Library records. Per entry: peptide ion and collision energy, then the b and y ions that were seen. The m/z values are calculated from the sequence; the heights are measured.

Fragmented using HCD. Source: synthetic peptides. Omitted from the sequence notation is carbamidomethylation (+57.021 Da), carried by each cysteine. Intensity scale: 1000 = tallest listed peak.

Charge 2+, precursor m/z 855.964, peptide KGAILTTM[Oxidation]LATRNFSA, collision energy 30
  186.124 124 (b2)
  257.161 305 (b3)
  324.155 55 (y3)
  370.245 1000 (b4)
  483.329 540 (b5)
  584.377 197 (b6)
  594.299 183 (y5)
  637.368 125 (b12 2+)
  685.424 121 (b7)
  694.390 187 (b13 2+)
  695.347 360 (y6)
  766.384 541 (y7)
  767.924 315 (b14 2+)
  811.440 386 (b15 2+)
  832.460 56 (b8)
  879.468 361 (y8)
  1026.504 135 (y9)
  1127.551 360 (y10)
  1228.599 548 (y11)
  1341.683 290 (y12)

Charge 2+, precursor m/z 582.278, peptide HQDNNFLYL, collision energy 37
  132.102 301 (y1)
  266.125 298 (b2)
  295.165 295 (y2)
  305.122 123 (b5 2+)
  495.195 123 (b4)
  609.238 1000 (b5)
  756.306 638 (b6)
  869.390 160 (b7)

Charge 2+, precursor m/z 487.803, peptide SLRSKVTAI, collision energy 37
  132.102 483 (y1)
  201.123 161 (b2)
  203.139 443 (y2)
  286.679 69 (b5 2+)
  304.187 50 (y3)
  309.695 14 (y6 2+)
  336.214 226 (b6 2+)
  357.224 220 (b3)
  386.737 215 (b7 2+)
  387.745 7 (y7 2+)
  422.256 206 (b8 2+)
  444.257 104 (b4)
  572.352 1000 (b5)
  618.382 15 (y6)
  671.420 542 (b6)
  772.468 147 (b7)
  774.483 41 (y7)
  843.505 154 (b8)

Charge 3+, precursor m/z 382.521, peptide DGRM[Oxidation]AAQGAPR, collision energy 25
  136.589 37 (y2 2+)
  172.108 10 (y3 2+)
  175.119 94 (y1)
  238.600 23 (b4 2+)
  264.648 23 (y5 2+)
  272.172 181 (y2)
  274.118 194 (b5 2+)
  300.167 13 (y6 2+)
  309.637 188 (b6 2+)
  329.157 15 (b3)
  343.209 71 (y3)
  373.666 21 (b7 2+)
  400.230 1000 (y4)
  476.192 72 (b4)
  515.764 17 (y10 2+)
  528.289 668 (y5)
  547.229 320 (b5)
  599.326 36 (y6)
  618.266 368 (b6)

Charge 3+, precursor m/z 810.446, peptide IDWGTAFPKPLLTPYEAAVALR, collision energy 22
  175.119 32 (y1)
  229.118 54 (b2)
  288.203 32 (y2)
  359.240 42 (y3)
  415.198 52 (b3)
  458.309 75 (y4)
  472.219 57 (b4)
  495.274 1000 (y9 2+)
  529.346 86 (y5)
  545.798 267 (y10 2+)
  573.267 64 (b5)
  600.383 107 (y6)
  602.340 9 (y11 2+)
  613.832 14 (b11 2+)
  644.304 120 (b6)
  670.374 44 (b12 2+)
  707.409 68 (y13 2+)
  720.898 218 (b13 2+)
  729.425 127 (y7)
  769.424 27 (b14 2+)
  771.456 13 (y14 2+)
  791.372 147 (b7)
  819.983 252 (y15 2+)
  850.956 22 (b15 2+)
  892.489 61 (y8)
  893.517 206 (y16 2+)
  915.477 36 (b16 2+)
  929.035 118 (y17 2+)
  950.996 31 (b17 2+)
  979.559 70 (y18 2+)
  986.514 33 (b18 2+)
  989.541 527 (y9)
  1008.070 125 (y19 2+)
  1090.589 79 (y10)
  1101.109 56 (y20 2+)
  1158.623 17 (y21 2+)
  1226.657 15 (b11)
  1339.741 50 (b12)
  1413.810 14 (y13)
  1440.789 180 (b13)

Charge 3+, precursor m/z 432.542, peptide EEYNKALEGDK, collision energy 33
  147.113 890 (y1)
  259.092 83 (b2)
  262.140 217 (y2)
  319.161 713 (y3)
  380.714 178 (y7 2+)
  437.735 525 (y8 2+)
  448.204 952 (y4)
  519.267 485 (y9 2+)
  561.288 760 (y5)
  632.325 1000 (y6)
  760.420 377 (y7)
  874.463 121 (y8)

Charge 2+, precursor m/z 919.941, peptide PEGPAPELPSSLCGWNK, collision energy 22
  147.113 32 (y1)
  227.103 131 (b2)
  261.156 156 (y2)
  284.124 149 (b3)
  452.214 690 (b5)
  504.257 124 (y4)
  664.287 110 (y5)
  678.309 199 (b7)
  694.337 313 (y12 2+)
  778.382 225 (y14 2+)
  791.393 639 (b8)
  806.893 1000 (y15 2+)
  864.403 34 (y7)
  871.414 105 (y16 2+)
  951.435 28 (y8)
  975.478 24 (b10)
  1048.488 948 (y9)
  1161.572 227 (y10)
  1175.594 66 (b12)
  1290.615 24 (y11)
  1335.625 104 (b13)
  1387.667 998 (y12)
  1392.646 37 (b14)
  1458.705 26 (y13)
  1555.757 38 (y14)
  1578.726 89 (b15)
  1612.779 72 (y15)
  1692.769 34 (b16)

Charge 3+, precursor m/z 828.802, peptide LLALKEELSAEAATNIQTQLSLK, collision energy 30
  147.113 342 (y1)
  227.175 417 (b2)
  260.197 231 (y2)
  298.213 300 (b3)
  347.229 386 (y3)
  460.313 250 (y4)
  499.300 107 (b9 2+)
  588.372 191 (y5)
  599.340 602 (b11 2+)
  634.858 239 (b12 2+)
  668.434 158 (b6)
  689.419 420 (y6)
  817.478 1000 (y7)
  834.464 142 (b16 2+)
  910.561 172 (b8)
  930.562 419 (y8)
  997.593 193 (b9)
  1044.605 458 (y9)
  1068.630 223 (b10)
  1145.652 512 (y10)
  1197.672 240 (b11)
  1216.690 179 (y11)
  1268.710 131 (b12)
  1287.727 104 (y12)

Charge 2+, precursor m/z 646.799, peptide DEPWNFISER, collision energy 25
  175.119 8 (y1)
  245.077 53 (b2)
  304.162 6 (y2)
  342.130 12 (b3)
  391.194 44 (y3)
  476.238 4 (y7 2+)
  504.278 41 (y4)
  524.764 1000 (y8 2+)
  528.209 6 (b4)
  589.285 4 (y9 2+)
  642.252 6 (b5)
  651.346 50 (y5)
  765.389 104 (y6)
  789.320 9 (b6)
  902.404 6 (b7)
  951.468 54 (y7)
  1048.521 134 (y8)

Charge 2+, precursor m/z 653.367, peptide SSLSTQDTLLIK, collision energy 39
  147.113 1000 (y1)
  175.071 831 (b2)
  260.197 753 (y2)
  288.155 268 (b3)
  373.281 728 (y3)
  375.187 132 (b4)
  415.753 24 (y7 2+)
  466.277 18 (y8 2+)
  476.235 27 (b5)
  486.365 285 (y4)
  587.413 393 (y5)
  604.294 12 (b6)
  702.440 449 (y6)
  830.498 258 (y7)
  931.546 291 (y8)
  1018.578 468 (y9)
  1131.662 45 (y10)

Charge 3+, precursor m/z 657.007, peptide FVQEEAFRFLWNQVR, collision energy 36
  175.119 282 (y1)
  247.144 111 (b2)
  274.187 38 (y2)
  375.203 47 (b3)
  402.246 20 (y3)
  516.289 133 (y4)
  559.815 49 (y8 2+)
  633.349 93 (y9 2+)
  668.867 333 (y10 2+)
  702.368 177 (y5)
  733.389 360 (y11 2+)
  797.910 475 (y12 2+)
  815.452 92 (y6)
  861.939 1000 (y13 2+)
  911.473 197 (y14 2+)
  962.521 135 (y7)